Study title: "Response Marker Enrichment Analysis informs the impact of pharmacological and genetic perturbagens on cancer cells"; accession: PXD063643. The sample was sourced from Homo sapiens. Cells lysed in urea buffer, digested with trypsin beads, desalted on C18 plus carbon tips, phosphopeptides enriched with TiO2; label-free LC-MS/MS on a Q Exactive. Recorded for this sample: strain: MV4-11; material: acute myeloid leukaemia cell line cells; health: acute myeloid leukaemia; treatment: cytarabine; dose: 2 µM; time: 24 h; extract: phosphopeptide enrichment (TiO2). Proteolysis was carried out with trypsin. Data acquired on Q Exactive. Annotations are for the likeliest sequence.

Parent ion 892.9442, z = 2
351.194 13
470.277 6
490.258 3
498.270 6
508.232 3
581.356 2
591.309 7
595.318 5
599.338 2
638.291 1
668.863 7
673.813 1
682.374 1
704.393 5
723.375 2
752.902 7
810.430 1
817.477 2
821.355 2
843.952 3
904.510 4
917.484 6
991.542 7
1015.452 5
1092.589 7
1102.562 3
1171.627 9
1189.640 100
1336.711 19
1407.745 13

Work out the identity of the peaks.
490.26 y4; 591.31 y5; 704.39 y6; 817.48 y7; 904.51 y8; 991.54 y9; 1092.59 y10; 1189.64 y11; 1336.71 y12; 668.86 y12^2; 1407.75 y13; 752.90 y14^2; 1171.63 y11-H2O; 498.27 b5-H3PO4; 843.95 p-H3PO4^2; 599.34 int PTSSLL

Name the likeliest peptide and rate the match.
S[Phospho]LPAFPTSSLLTQSQK
Probability: 0.99

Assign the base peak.
Peak m/z 1189.640 -> y11: the last 11 residues (PTSSLLTQSQK), charge 1+.

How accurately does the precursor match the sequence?
A theoretical m/z of 892.9451 puts the error at -1.1 ppm.

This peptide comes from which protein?
Lysosomal-trafficking regulator (LYST, Q99698), residues 2105 to 2120.

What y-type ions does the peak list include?
y4, y5, y6, y7, y8, y9, y10, y11, y12, y13 and y14.